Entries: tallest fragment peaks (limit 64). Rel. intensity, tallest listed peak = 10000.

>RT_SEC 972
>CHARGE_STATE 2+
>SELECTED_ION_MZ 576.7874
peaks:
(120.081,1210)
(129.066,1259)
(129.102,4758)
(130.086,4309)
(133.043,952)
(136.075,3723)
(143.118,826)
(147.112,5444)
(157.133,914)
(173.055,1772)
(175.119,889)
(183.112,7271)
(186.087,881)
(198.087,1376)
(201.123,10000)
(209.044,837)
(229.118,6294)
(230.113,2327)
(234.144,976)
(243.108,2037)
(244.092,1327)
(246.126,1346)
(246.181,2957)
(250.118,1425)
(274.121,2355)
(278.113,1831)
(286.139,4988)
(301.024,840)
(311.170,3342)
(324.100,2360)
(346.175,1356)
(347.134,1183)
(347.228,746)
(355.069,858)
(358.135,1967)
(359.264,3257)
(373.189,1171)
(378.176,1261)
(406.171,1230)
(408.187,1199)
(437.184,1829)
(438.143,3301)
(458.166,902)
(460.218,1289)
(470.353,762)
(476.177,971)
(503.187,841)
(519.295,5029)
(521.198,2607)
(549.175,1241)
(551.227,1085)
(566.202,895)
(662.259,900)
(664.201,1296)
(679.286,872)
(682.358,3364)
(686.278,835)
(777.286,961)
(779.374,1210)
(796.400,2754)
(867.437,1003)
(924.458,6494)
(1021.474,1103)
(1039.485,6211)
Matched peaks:
147.112 → y1 +K
246.181 → y2 +V
359.264 → y3 +L
519.295 → y4 +C(+57.02)
682.358 → y5 +Y
796.400 → y6 +N
867.437 → y7 +A
924.458 → y8 +G
1039.485 → y9 +D
229.118 → b2 +ID
286.139 → b3 +G
129.102 → y1-H2O
130.086 → y1-NH3
779.374 → y6-NH3
1021.474 → y9-H2O
777.286 → b7-NH3
201.123 → a2
129.066 → internal-GA
173.055 → internal-DG
186.087 → internal-AN
243.108 → internal-GAN
244.092 → internal-DGA
246.126 → internal-C(+57.02)L-CO
250.118 → internal-NY-CO
274.121 → internal-C(+57.02)L
278.113 → internal-NY
324.100 → internal-YC(+57.02)
358.135 → internal-DGAN
373.189 → internal-C(+57.02)LV
406.171 → internal-GANY
437.184 → internal-YC(+57.02)L
438.143 → internal-NYC(+57.02)
551.227 → internal-NYC(+57.02)L
133.043 → immonium C(cam)
136.075 → immonium Y
Shortlist:
* IDGANYC(+57.02)LVK: confident
Chemical formula: C50H81N13O16S; Calculated mass: 1151.5645 Da; Error: -3.7 ppm; Bond coverage: 9 of 9; Termini: one end was not made by the enzyme; Residues whose order the peaks leave open: none

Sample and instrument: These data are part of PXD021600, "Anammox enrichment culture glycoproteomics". The study covers Candidatus Kuenenia stuttgartensis and Candidatus Brocadia sapporoensis. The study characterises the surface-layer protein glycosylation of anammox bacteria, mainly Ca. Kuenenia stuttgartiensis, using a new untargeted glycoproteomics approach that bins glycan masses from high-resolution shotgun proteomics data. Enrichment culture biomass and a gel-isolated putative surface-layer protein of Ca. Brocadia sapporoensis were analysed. Conditions of this sample: material: enrichment culture biomass. Protein cleavage by trypsin. Instrument: Q Exactive; fragmentation: HCD.